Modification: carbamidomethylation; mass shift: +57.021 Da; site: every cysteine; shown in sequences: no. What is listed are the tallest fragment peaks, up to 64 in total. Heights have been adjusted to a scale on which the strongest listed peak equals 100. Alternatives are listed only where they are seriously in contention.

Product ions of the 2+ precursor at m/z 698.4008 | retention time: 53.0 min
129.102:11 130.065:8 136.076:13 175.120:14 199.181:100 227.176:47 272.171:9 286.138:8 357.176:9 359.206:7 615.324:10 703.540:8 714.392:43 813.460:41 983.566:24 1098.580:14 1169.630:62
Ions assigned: 175.120: y1, 272.171: y2, 359.206: y3, 615.324: y5, 714.392: y6, 813.460: y7, 983.566: y9, 1169.630: y11, 227.176: b2, 199.181: a2, 286.138: int(DGL), 357.176: int(IADG)
What it could be: {"LIADGLVVQQSPR": 0.99}
Modified residues: none; Calculated monoisotopic mass: 1394.7882 Da; Precursor mass error: -0.8 ppm; Share of listed intensity explained: 88%; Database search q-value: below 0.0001; Stretches of unproven order: A3-D4, G5-L6

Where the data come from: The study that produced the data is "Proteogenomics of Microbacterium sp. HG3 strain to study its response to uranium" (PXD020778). Biological source: Microbacterium sp. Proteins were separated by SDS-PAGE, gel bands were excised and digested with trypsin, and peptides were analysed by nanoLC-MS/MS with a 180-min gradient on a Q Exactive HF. Sample details: strain: HG3. The proteins had been digested by trypsin. What were the spectra measured on? Q Exactive HF.